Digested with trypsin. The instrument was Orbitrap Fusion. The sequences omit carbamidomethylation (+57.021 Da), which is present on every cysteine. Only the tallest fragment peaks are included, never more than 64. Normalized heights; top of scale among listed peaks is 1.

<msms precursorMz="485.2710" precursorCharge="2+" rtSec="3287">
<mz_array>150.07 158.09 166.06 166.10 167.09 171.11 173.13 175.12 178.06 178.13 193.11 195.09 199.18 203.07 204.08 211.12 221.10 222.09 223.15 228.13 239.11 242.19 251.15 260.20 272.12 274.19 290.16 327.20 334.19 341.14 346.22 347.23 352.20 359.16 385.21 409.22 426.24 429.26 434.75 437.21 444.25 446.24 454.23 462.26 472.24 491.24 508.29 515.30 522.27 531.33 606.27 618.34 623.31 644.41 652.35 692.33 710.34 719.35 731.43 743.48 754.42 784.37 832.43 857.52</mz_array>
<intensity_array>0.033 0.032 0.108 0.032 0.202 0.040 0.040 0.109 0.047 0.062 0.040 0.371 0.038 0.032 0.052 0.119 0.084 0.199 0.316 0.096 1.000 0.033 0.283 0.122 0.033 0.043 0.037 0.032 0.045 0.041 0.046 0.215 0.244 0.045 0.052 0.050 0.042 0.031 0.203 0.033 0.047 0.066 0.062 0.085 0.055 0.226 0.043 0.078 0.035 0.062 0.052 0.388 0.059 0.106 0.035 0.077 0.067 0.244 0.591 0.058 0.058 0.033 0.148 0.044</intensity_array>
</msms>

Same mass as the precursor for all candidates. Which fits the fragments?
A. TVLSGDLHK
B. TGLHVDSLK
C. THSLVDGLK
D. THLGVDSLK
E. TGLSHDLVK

D, that is, THLGVDSLK.

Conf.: firm, 99%
Peak assignments: internal LG 171.11 | internal DS 203.07 | a2 211.12 | b2-H2O 221.10 | b2 239.11 | y2-H2O 242.19 | y2 260.20 | internal GVD 272.12 | b3-H2O 334.19 | y3 347.23 | b3 352.20 | internal GVDS 359.16 | internal LGVD 385.21 | b4 409.22 | y8-NH3^2+ 426.24 | y8^2+ 434.75 | y4-H2O 444.25 | y4 462.26 | b5 508.29 | y6 618.34 | b6 623.31 | b7-H2O 692.33 | b7 710.34 | y7 731.43
Further peaks fit a co-eluting peptide: HLLDMGQR/2 at m/z 485.25, with y1 175.12 | b2 251.15 | y4 491.24 | y5 606.27 | y6 719.35 | y7 832.43